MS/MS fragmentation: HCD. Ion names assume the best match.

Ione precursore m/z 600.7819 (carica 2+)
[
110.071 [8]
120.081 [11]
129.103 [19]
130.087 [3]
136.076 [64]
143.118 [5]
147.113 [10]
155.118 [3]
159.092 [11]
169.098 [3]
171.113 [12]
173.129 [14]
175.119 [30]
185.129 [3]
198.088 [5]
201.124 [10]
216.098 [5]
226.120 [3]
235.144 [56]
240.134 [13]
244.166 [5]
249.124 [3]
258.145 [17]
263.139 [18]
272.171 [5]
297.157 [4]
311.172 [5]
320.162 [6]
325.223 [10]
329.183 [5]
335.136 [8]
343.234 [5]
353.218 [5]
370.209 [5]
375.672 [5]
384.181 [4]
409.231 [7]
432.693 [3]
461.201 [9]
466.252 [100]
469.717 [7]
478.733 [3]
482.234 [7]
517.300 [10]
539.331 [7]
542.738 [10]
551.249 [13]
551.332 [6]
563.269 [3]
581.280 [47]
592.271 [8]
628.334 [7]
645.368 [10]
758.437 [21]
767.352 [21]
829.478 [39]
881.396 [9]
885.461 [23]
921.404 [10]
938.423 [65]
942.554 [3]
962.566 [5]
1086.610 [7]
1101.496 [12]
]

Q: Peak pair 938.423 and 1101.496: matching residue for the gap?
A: A residue mass of 163.063, that of tyrosine (Y), matches the observed gap of 163.073.

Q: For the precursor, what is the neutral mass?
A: First m/z − 1.00728, then × 2: 1199.549 Da.

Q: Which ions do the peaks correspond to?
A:
| m/z | ion |
|---|---|
| 466.252 | y4 |
| 938.423 | y8 |
| 136.076 | Imm-Y |
| 235.144 | a2 |
| 581.280 | y5 |
| 175.119 | y1 |
| 767.352 | y6 |
| 263.139 | b2 |
| 551.249 | y9^2 |
| 1101.496 | y9 |
| 159.092 | Imm-W |
| 542.738 | y9-NH3^2 |
| 921.404 | y8-NH3 |
| 461.201 | y8-NH3^2 |
| 881.396 | y7 |
| 335.136 | int. YGN |
| 110.071 | Imm-H |
| 592.271 | precursor-NH3^2 |
| 469.717 | y8^2 |
| 409.231 | y3 |
| 320.162 | b3 |
| 375.672 | y6-NH3^2 |
| 384.181 | y6^2 |
| 432.693 | y7-NH3^2 |

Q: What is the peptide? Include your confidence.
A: VYGNWN(deam)GPHR
Confidence in the match: very strong
Not ruled out: nothing close

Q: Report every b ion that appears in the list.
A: b2 and b3.

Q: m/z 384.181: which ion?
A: At m/z 384.181: y6^2, corresponding to the last 6 residues (WNGPHR), charge 2+.

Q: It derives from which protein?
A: Cartilage acidic protein 1 (CRTAC1, Q9NQ79), residues 309 to 318.